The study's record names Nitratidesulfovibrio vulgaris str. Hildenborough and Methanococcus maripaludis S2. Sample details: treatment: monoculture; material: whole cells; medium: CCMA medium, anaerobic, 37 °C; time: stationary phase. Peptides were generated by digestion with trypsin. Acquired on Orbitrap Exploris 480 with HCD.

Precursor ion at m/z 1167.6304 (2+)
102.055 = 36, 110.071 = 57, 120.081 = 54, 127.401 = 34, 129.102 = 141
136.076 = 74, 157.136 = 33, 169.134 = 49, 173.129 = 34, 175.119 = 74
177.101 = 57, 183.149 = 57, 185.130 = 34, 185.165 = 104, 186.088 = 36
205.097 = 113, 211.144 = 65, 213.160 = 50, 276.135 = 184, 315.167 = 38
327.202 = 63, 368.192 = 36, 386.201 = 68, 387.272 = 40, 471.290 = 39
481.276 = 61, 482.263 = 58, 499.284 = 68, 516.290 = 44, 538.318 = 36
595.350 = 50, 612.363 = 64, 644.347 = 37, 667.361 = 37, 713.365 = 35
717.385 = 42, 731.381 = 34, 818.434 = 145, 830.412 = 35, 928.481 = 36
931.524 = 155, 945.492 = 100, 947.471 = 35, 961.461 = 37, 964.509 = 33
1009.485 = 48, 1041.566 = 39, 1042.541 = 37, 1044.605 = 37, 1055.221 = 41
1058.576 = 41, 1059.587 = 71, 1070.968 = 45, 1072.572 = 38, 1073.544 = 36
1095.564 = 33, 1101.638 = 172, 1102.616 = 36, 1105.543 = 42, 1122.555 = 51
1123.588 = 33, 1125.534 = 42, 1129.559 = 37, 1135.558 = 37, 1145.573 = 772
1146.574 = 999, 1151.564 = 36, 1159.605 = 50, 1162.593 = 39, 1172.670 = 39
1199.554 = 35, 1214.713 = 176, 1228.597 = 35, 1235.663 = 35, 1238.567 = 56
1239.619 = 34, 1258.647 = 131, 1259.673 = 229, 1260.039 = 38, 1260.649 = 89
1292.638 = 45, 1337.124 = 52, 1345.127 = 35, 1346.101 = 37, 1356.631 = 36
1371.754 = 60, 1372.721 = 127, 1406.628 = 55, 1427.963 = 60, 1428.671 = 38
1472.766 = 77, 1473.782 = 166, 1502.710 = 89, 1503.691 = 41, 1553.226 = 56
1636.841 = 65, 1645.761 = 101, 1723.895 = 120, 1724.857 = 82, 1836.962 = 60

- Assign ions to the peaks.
  175.119 (y1), 516.290 (y4), 830.412 (y7), 1145.573 (y10), 1258.647 (y11), 1371.754 (y12), 1472.766 (y13), 818.434 (y14^2), 185.130 (b2), 386.201 (b4), 499.284 (b5), 612.363 (b6), 1123.588 (y20-17^2), 368.192 (b4-18), 481.276 (b5-18), 482.263 (b5-17), 595.350 (b6-17), 945.492 (b9-18), 1058.576 (b10-18), 1059.587 (b10-17), 1172.670 (b11-17), 157.136 (a2), 471.290 (a5), 315.167 (int(LNS)), 102.055 (Imm-E), 120.081 (Imm-F), 136.076 (Imm-Y), 1146.574 (y10 M+1)

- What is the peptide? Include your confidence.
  {"ALNSLLSYTLIPAFNAENVQR": "99%"}

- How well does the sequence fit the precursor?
  The error is +3.6 ppm, given a calculated m/z of 1167.6262.

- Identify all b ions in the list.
  b2, b4, b5 and b6.